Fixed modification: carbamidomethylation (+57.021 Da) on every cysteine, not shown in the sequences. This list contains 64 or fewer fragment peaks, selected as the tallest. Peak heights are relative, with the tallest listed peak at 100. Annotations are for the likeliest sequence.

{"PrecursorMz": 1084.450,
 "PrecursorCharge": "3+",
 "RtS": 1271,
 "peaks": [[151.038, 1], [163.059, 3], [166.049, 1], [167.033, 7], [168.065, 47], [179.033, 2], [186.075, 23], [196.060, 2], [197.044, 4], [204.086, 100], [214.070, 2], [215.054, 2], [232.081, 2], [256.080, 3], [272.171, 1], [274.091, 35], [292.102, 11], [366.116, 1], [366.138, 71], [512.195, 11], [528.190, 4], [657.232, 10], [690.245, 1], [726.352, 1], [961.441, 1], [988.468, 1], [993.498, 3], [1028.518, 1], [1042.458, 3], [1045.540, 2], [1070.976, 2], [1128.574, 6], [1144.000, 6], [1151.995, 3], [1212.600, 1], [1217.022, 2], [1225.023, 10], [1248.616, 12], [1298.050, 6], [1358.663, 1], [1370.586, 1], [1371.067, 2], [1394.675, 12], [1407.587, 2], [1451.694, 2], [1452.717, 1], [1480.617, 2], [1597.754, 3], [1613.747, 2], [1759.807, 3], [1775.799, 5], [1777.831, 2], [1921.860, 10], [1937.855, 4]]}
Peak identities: none made
Match: not identified

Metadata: The protease here was trypsin. Fragmentation was carried out by HCD.